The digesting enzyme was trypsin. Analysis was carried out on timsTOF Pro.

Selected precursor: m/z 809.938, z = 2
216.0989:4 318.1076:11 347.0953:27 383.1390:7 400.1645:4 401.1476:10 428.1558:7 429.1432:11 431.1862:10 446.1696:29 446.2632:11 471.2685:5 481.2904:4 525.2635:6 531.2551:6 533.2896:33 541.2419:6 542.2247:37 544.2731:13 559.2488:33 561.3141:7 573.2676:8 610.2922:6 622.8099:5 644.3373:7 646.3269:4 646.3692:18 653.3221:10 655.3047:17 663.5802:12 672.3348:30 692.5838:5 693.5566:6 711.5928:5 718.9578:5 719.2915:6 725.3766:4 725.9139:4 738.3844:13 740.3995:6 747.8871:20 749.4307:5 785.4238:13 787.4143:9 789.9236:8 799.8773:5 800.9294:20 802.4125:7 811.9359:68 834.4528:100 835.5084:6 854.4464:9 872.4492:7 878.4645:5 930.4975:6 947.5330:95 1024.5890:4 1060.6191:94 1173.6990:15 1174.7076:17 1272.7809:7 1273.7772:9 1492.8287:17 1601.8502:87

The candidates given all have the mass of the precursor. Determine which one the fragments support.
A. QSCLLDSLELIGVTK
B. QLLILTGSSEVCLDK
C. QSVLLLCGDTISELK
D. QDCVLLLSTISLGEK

QDCVLLLSTISLGEK, choice D. How many b and y ions match? 1 for A, 0 for B, 1 for C and 14 for D.

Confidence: 0.99
Assigned peaks: 446.2632 [y4], 533.2896 [y5], 646.3692 [y6], 834.4528 [y8], 947.5330 [y9], 1060.6191 [y10], 1173.6990 [y11], 1272.7809 [y12], 347.0953 [b3], 446.1696 [b4], 559.2488 [b5], 672.3348 [b6], 785.4238 [b7], 872.4492 [b8], 930.4975 [y9-NH3], 428.1558 [b4-H2O], 429.1432 [b4-NH3], 541.2419 [b5-H2O], 542.2247 [b5-NH3], 655.3047 [b6-NH3], 854.4464 [b8-H2O], 216.0989 [a2], 531.2551 [a5], 644.3373 [a6], 800.9294 [p-H2O++], 318.1076 [internal-DCV], 1174.7076 [y11 13C], 1273.7772 [y12 13C]